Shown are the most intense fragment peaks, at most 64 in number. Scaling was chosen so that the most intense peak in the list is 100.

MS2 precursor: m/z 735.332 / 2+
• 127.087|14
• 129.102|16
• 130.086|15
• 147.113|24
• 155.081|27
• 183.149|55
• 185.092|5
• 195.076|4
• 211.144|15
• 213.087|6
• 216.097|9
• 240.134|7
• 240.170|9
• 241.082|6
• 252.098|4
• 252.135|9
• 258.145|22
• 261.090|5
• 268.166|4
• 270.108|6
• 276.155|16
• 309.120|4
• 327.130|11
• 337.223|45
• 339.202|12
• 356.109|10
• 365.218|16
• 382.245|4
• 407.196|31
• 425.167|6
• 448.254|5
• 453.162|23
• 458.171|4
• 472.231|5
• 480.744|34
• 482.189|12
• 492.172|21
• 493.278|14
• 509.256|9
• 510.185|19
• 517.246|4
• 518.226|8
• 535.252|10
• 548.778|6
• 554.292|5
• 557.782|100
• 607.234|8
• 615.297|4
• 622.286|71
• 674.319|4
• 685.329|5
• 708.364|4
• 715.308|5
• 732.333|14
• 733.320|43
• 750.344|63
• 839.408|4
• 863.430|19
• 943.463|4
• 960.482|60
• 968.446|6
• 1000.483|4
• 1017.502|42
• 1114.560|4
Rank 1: [Gln->pyro-Glu]-QEDPGPIQSQMEK (99%)
Share of listed intensity explained: 88%; Bond coverage: 11 of 12; Residues whose order the peaks leave open: Q1-E2
Matched peaks:
• 127.087|14 int(PG-CO)
• 129.102|16 y1-H2O
• 130.086|15 y1-NH3
• 147.113|24 y1
• 155.081|27 int(PG)
• 183.149|55 int(PI-CO)
• 185.092|5 unassigned
• 195.076|4 unassigned
• 211.144|15 int(PI)
• 213.087|6 a2
• 216.097|9 int(QS)
• 240.134|7 unassigned
• 240.170|9 unassigned
• 241.082|6 b2
• 252.098|4 unassigned
• 252.135|9 int(PGP)
• 258.145|22 y2-H2O
• 261.090|5 int(ME)
• 268.166|4 int(GPI)
• 270.108|6 int(DPG)
• 276.155|16 y2
• 309.120|4 unassigned
• 327.130|11 unassigned
• 337.223|45 unassigned
• 339.202|12 int(PIQ)
• 356.109|10 b3
• 365.218|16 int(PGPI)
• 382.245|4 unassigned
• 407.196|31 y3
• 425.167|6 a4
• 448.254|5 unassigned
• 453.162|23 b4
• 458.171|4 unassigned
• 472.231|5 y8-NH3(2+)
• 480.744|34 y8(2+)
• 482.189|12 a5
• 492.172|21 b5-H2O
• 493.278|14 int(PGPIQ)
• 509.256|9 y9(2+)
• 510.185|19 b5
• 517.246|4 y4-H2O
• 518.226|8 y4-NH3
• 535.252|10 y4
• 548.778|6 y10-H2O(2+)
• 554.292|5 int(PIQSQ)
• 557.782|100 y10(2+)
• 607.234|8 b6
• 615.297|4 y11(2+)
• 622.286|71 y5
• 674.319|4 unassigned
• 685.329|5 int(PIQSQM)
• 708.364|4 unassigned
• 715.308|5 unassigned
• 732.333|14 y6-H2O
• 733.320|43 y6-NH3
• 750.344|63 y6
• 839.408|4 unassigned
• 863.430|19 y7
• 943.463|4 y8-NH3
• 960.482|60 y8
• 968.446|6 unassigned
• 1000.483|4 y9-NH3
• 1017.502|42 y9
• 1114.560|4 y10

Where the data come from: The sample was obtained from Homo sapiens. Digested with trypsin. Ions fragmented via HCD.